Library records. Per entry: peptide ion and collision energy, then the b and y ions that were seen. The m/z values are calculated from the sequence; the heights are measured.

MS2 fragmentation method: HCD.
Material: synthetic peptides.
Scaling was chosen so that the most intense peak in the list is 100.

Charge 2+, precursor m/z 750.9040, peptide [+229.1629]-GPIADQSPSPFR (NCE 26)
175.1190;12 [y1]
287.1917;22 [b1]
384.2444;1 [b2]
419.2401;5 [y3]
497.3285;8 [b3]
506.2722;1 [y4]
568.3656;8 [b4]
603.3250;7 [y5]
607.8118;4 [y11^2]
683.3926;100 [b5]
690.3569;5 [y6]
811.4511;9 [b6]
818.4155;91 [y7]
898.4832;18 [b7]
933.4424;6 [y8]
1004.4796;8 [y9]
1082.5680;15 [b9]
1117.5636;1 [y10]
1214.6165;15 [y11]
1326.6891;5 [b11]

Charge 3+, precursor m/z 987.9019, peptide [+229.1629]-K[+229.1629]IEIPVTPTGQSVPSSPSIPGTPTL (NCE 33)
233.1496;10 [y2]
330.2024;74 [y3]
415.2810;3 [b3^2]
431.2500;6 [y4]
471.8231;6 [b4^2]
488.2715;1 [y5]
520.3494;2 [b5^2]
569.8837;10 [b6^2]
585.3243;100 [y6]
587.4281;5 [b1]
620.4075;22 [b7^2]
698.4083;3 [y7]
700.5121;3 [b2]
719.4577;7 [b9^2]
747.9684;5 [b10^2]
811.9977;20 [b11^2]
829.5547;11 [b3]
855.5137;32 [b12^2]
905.0479;24 [b13^2]
942.6389;36 [b4]
997.0903;3 [b15^2]
1040.6063;2 [b16^2]
1132.6488;3 [b18^2]
1138.7600;11 [b6]
1153.6100;2 [y12]
1189.1908;1 [b19^2]
1239.8077;23 [b7]
1437.9081;2 [b9]
1494.9296;1 [b10]
1710.0201;1 [b12]
1809.0886;5 [b13]

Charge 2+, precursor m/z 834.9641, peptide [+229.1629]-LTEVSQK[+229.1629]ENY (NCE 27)
343.2543;57 [b1]
444.3019;21 [b2]
573.3445;53 [b3]
622.8843;43 [b7^2]
672.4130;45 [b4]
687.4056;84 [b8^2]
744.4271;100 [b9^2]
759.4450;15 [b5]
782.4246;24 [y4]
887.5035;17 [b6]
910.4832;16 [y5]
997.5152;60 [y6]
1096.5836;40 [y7]
1225.6262;26 [y8]
1244.7615;3 [b7]
1326.6738;79 [y9]
1373.8041;3 [b8]

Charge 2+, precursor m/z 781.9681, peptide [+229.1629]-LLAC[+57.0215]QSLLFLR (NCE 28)
175.1190;59 [y1]
288.2030;9 [y2]
343.2543;100 [b1]
435.2714;13 [y3]
456.3383;62 [b2]
527.3754;34 [b3]
548.3555;8 [y4]
661.4396;6 [y5]
687.4061;13 [b4]
748.4716;13 [y6]
815.4647;15 [b5]
876.5302;15 [y7]
902.4967;27 [b6]
1015.5807;39 [b7]
1036.5608;39 [y8]
1107.5979;77 [y9]
1128.6648;42 [b8]
1220.6820;98 [y10]
1275.7333;26 [b9]
1388.8173;20 [b10]

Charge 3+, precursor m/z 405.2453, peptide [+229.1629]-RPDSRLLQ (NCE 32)
147.0764;48 [y1]
193.6393;25 [b1^2]
260.1605;10 [y2]
299.6791;100 [b3^2]
343.1952;4 [b4^2]
386.2713;5 [b1]
414.7323;5 [y7^2]
421.2457;19 [b5^2]
477.7878;7 [b6^2]
534.3298;15 [b7^2]
598.3510;5 [b3]
616.3777;47 [y5]
731.4046;2 [y6]
828.4574;14 [y7]

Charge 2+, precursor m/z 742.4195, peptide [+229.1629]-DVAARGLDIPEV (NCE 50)
118.0863;3 [y1]
247.1288;5 [y2]
344.1816;16 [y3]
345.1971;100 [b1]
400.2348;10 [b6^2]
444.2656;57 [b2]
456.7769;7 [b7^2]
485.2718;1 [y9^2]
514.2903;60 [b8^2]
515.3027;77 [b3]
586.3398;32 [b4]
742.4409;4 [b5]
799.4623;8 [b6]
912.5464;2 [b7]
1027.5734;10 [b8]
1040.5735;3 [y10]
1139.6418;2 [y11]

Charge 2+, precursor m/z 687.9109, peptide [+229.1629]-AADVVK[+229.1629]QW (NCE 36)
205.0972;3 [y1]
301.2073;26 [b1]
372.2444;12 [b2]
487.2714;100 [b3]
521.8367;33 [b6^2]
585.8660;33 [b7^2]
586.3398;66 [b4]
685.4082;51 [b5]
690.4136;42 [y3]
789.4821;28 [y4]
888.5505;46 [y5]
1003.5774;11 [y6]
1074.6145;21 [y7]

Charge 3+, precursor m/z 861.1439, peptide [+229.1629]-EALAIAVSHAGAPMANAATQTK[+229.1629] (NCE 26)
561.3295;12 [b9^2]
596.8480;31 [b10^2]
625.3588;31 [b11^2]
631.3422;12 [y10^2]
660.8773;100 [b12^2]
706.4297;6 [y4]
774.9240;6 [b14^2]
777.4668;6 [y5]
799.4196;6 [y14^2]
810.4425;12 [b15^2]
867.4639;6 [b16^2]
897.5607;6 [b7]
902.9825;12 [b17^2]
984.5927;6 [b8]
1261.6772;31 [y10]
1389.7357;12 [y12]